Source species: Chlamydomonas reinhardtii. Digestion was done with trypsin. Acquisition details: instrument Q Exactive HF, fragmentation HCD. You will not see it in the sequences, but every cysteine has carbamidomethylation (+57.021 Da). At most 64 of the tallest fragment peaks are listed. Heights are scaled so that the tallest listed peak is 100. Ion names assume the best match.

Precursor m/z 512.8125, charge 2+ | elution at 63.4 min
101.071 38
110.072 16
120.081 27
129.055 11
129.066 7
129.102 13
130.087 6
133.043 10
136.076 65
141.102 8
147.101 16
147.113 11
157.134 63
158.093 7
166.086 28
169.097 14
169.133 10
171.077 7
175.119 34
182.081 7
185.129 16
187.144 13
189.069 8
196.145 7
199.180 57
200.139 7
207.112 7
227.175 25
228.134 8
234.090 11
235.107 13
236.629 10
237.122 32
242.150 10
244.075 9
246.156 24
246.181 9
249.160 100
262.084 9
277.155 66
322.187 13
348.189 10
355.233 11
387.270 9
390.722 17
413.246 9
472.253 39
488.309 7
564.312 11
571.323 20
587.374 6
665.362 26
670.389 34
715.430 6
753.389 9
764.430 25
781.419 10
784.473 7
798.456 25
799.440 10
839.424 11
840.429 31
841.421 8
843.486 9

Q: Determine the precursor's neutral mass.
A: That works out to 1023.610 Da: (m/z − 1.00728) × 2.

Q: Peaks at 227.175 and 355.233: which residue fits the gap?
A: Subtraction gives 128.058, which matches the residue mass of glutamine (Q) (128.059).

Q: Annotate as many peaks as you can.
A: 175.119 [y(1) +R], 246.156 [y(2) +A], 472.253 [y(4) +PE], 236.629 [y(4)²⁺], 571.323 [y(5) +V], 670.389 [y(6) +V], 798.456 [y(7) +Q], 227.175 [b(2) +LL], 355.233 [b(3) +Q], 158.093 [y(1)-NH3], 277.155 [y(5)-H2O²⁺], 781.419 [y(7)-NH3], 390.722 [y(7)-H2O²⁺], 199.180 [a(2)], 101.071 [imm(Q)]

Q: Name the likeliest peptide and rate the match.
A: LLQVVPEAR
How sure: confident
Close rivals: none close